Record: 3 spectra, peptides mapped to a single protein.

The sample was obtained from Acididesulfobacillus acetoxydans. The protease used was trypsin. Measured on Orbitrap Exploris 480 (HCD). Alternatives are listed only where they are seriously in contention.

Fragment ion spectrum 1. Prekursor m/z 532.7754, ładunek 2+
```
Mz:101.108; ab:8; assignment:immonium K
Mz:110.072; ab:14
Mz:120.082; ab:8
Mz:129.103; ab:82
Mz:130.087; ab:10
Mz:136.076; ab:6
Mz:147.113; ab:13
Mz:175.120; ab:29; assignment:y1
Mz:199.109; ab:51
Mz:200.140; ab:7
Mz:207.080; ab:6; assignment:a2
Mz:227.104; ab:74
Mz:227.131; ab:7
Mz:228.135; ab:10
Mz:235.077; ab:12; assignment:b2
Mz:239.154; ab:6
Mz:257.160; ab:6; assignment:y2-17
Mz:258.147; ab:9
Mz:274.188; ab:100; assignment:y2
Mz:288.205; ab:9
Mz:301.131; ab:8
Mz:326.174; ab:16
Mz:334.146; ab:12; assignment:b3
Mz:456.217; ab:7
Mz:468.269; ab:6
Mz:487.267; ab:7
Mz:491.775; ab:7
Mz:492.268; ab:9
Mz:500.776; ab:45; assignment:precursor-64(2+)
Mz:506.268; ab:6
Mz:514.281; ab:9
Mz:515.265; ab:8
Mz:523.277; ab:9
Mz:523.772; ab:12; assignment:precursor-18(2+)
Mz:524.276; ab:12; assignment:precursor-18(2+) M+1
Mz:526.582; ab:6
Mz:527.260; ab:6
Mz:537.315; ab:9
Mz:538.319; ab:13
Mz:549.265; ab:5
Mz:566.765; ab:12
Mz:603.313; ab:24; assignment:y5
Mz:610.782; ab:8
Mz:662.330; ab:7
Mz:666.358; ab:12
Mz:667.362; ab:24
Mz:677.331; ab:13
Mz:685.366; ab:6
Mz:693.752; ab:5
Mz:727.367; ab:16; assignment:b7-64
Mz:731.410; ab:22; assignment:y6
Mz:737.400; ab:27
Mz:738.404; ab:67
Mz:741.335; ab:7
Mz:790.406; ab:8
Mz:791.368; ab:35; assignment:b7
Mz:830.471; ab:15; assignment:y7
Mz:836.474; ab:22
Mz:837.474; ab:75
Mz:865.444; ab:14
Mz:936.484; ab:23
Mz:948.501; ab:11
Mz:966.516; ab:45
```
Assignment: M[+15.9949]SVKDVDVR (confident, 99%)

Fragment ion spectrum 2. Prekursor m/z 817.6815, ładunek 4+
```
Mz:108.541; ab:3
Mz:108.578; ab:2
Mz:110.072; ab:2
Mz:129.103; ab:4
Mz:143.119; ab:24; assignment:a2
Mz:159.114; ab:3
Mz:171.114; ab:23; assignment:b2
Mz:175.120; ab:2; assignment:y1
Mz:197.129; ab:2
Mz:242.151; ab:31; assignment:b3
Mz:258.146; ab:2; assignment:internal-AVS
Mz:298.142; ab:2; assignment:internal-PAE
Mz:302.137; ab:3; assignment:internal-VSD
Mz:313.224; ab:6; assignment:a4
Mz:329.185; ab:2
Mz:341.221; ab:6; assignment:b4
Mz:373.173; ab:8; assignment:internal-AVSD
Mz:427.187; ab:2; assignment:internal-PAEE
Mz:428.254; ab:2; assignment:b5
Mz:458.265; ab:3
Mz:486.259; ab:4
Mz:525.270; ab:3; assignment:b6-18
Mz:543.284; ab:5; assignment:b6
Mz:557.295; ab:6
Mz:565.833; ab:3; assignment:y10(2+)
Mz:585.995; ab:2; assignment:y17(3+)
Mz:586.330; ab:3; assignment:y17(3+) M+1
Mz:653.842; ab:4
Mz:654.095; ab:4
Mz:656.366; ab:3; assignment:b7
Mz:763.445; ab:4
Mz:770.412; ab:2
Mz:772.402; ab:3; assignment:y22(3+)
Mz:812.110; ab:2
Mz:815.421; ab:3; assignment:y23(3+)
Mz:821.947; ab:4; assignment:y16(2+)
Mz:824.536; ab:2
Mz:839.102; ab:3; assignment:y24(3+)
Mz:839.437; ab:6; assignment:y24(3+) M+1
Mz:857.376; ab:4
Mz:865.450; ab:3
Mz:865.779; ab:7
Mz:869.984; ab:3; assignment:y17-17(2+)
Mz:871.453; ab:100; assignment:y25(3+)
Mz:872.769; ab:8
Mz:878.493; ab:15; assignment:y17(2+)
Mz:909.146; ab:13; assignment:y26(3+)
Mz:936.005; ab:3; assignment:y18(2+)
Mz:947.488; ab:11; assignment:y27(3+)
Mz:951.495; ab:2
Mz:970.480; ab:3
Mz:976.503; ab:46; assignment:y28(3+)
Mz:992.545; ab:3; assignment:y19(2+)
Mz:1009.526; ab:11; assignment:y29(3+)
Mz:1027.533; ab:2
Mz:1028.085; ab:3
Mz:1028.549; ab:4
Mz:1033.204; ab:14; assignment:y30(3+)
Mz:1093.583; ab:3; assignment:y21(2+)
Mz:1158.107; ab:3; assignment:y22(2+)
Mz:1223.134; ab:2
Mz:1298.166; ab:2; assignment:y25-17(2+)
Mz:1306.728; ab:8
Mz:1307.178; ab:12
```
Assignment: AVAVSDIPAEEMALDIGPASAERFASRVAPAR (confident, 99%)

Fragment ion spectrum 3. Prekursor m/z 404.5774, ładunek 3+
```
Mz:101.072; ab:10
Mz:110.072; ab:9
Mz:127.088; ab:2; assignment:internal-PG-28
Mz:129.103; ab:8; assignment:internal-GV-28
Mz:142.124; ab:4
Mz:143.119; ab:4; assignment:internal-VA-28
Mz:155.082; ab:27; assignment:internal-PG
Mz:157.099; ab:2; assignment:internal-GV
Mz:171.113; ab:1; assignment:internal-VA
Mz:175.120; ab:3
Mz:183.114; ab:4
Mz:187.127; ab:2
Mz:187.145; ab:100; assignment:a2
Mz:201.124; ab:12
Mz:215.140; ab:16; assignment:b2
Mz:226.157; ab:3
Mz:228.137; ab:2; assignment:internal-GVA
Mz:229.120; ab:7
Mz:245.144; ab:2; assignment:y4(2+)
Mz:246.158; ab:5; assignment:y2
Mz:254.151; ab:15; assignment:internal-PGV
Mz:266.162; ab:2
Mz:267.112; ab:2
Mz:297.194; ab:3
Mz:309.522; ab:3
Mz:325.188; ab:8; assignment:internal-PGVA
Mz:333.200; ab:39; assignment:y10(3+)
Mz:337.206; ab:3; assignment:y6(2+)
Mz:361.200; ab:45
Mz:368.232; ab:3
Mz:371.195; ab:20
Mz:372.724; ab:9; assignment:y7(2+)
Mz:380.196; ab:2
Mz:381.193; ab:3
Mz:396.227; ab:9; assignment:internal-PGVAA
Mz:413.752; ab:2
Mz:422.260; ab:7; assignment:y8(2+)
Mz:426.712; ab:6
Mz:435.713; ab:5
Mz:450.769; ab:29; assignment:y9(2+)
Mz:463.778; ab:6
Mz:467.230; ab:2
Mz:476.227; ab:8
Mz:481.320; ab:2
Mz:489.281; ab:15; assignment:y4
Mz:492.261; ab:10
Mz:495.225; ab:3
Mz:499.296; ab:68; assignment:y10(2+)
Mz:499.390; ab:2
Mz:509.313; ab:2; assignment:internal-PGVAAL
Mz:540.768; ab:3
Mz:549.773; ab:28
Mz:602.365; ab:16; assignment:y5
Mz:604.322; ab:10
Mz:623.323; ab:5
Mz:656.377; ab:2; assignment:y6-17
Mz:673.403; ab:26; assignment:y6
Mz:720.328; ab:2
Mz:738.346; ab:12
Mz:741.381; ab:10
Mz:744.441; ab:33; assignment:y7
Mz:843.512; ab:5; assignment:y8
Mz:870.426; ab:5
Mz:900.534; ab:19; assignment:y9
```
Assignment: TLPGVAALKDRA (confident, 99%)

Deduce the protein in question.
Phosphoglycerate kinase (pgk, A0A8S0WDY2).

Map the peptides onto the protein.
MSVKDVDVR (4-12), AVAVSDIPAEEMALDIGPASAERFASRVAPAR (283-314), TLPGVAALKDRA (386-397).

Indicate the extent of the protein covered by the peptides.
Sequence coverage is 13% (53 of 397 residues).